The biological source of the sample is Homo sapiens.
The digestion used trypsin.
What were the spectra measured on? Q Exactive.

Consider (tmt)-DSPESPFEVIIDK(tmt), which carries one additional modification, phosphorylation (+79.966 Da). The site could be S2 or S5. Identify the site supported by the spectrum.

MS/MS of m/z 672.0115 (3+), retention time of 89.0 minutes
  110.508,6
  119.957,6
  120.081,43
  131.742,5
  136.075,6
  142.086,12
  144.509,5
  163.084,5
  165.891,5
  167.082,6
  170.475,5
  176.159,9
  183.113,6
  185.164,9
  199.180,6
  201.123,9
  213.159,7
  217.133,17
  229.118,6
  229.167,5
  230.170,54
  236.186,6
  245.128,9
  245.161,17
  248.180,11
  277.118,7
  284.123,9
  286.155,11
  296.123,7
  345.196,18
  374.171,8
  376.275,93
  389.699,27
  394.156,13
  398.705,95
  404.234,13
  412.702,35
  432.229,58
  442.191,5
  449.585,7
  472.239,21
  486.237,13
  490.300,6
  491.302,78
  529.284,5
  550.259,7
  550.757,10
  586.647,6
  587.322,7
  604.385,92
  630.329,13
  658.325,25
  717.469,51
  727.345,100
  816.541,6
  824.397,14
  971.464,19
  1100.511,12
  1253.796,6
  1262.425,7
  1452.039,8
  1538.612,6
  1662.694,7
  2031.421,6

Checked against b2 at 432.229, b3 at 529.284 and b4 at 658.325: S5 fits, no fit for S2. Answer: S5 ((tmt)-DSPES(ph)PFEVIIDK(tmt)).

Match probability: 0.99
Labelled peaks: y1 = 376.275 | y2 = 491.302 | y3 = 604.385 | y4 = 717.469 | y5 = 816.541 | b1 = 345.196 | b2 = 432.229 | b3 = 529.284 | b4 = 658.325 | b5-H3PO4 = 727.345 | b6-H3PO4 = 824.397 | b7-H3PO4 = 971.464 | b8-H3PO4 = 1100.511 | a2 = 404.234 | a4 = 630.329 | int(VI-CO) = 185.164 | int(EV-CO) = 201.123 | int(VI) = 213.159 | int(PF-CO) = 217.133 | int(EV) = 229.118 | int(PF) = 245.128 | int(FE) = 277.118 | int(PFE) = 374.171 | immonium F = 120.081 | cleaved tag = 230.170